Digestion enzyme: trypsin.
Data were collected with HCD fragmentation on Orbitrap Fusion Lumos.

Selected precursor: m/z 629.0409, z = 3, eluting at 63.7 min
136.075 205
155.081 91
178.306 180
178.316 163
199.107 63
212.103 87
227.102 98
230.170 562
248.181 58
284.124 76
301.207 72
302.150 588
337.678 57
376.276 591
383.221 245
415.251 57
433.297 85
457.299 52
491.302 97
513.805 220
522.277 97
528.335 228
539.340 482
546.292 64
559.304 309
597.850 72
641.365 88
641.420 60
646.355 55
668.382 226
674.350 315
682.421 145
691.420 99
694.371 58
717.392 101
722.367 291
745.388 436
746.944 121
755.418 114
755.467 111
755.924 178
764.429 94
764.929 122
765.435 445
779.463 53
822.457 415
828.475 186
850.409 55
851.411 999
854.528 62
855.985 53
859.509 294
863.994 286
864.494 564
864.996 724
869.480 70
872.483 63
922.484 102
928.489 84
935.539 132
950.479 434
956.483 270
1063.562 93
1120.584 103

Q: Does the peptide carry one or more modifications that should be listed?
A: Yes. Reportable: a TMT 6/10/11-plex tag on the N-terminus, a TMT 6/10/11-plex tag on K4 and a TMT 6/10/11-plex tag on K10.

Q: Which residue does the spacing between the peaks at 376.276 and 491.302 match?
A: The peaks are 115.026 apart, matching aspartate (D) with residue mass 115.027.

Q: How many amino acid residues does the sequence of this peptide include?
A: Residue count: 10.

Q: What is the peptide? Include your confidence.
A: [+229.1629]-YEFK[+229.1629]PASIDK[+229.1629] - 99%

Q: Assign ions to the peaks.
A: 136.075: Imm-Y, 230.170: cleaved tag, 376.276: y1, 491.302: y2, 513.805: b4++, 522.277: b2, 597.850: b6++, 641.365: b7++, 682.421: y8++, 691.420: y4, 746.944: y9++, 755.418: b9++, 755.924: b9++ 13C, 859.509: y6
Another precursor seems to contribute: [+229.1629]-ASGNYEVLGPEYK[+229.1629] (3+), giving 539.340: y2, 559.304: b4, 668.382: y3, 722.367: b5, 765.435: y4, 822.457: y5, 851.411: b6, 935.539: y6, 950.479: b7, 1063.562: b8, 1120.584: b9